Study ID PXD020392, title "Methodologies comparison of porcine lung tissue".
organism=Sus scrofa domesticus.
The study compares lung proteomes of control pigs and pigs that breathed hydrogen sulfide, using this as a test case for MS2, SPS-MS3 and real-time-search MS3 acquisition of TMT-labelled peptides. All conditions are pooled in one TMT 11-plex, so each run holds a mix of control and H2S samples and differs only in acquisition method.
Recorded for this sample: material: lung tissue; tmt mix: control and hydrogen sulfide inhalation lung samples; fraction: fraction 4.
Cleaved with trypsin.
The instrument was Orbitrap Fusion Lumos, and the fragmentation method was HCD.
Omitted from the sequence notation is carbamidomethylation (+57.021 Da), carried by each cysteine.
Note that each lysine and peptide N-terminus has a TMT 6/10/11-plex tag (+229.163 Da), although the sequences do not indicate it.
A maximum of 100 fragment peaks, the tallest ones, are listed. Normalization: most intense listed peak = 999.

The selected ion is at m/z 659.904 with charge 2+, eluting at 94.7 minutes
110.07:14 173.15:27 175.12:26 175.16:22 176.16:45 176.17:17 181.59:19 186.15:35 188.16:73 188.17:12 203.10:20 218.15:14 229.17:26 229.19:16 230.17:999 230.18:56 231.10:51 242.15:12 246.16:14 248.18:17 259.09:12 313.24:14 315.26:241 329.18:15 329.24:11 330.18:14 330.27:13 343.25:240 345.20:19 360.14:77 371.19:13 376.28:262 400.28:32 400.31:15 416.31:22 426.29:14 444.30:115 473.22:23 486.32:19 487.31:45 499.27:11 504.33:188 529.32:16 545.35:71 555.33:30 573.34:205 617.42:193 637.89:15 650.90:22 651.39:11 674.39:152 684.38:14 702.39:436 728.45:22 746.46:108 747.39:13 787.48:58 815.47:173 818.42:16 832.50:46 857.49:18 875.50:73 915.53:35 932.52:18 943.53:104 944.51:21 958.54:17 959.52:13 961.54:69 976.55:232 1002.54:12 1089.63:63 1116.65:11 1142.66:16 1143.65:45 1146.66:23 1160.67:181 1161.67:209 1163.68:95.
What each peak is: y1 +K 376.28, y2 +Q 504.33, y3 +L 617.42, y4 +E 746.46, y5 +E 875.50, y6 +T 976.55, b1 +I 343.25, b2 +T 444.30, b3 +E 573.34, b4 +E 702.39, b5 +L 815.47, b6 +Q 943.53, y2-H2O 486.32, y2-NH3 487.31, y4-H2O 728.45, y5-H2O 857.49, y6-H2O 958.54, y6-NH3 959.52, b2-H2O 426.29, b3-H2O 555.33, b4-H2O 684.38, a1 315.26, a2 416.31, a3 545.35, a4 674.39, a5 787.48, a6 915.53, p-H2O++ 650.90, p-NH3++ 651.39, int(TE-CO) 203.10, int(TE) 231.10, int(LQ) 242.15, int(EE) 259.09, int(TEE) 360.14, int(ELQ) 371.19, int(TEEL) 473.22, whole tag 230.17
Interpretation: ITEELQK (55%); alternatively LTEELQK (45%)
Leucine and isoleucine cannot be told apart here.
Measured neutral mass: 1317.793 Da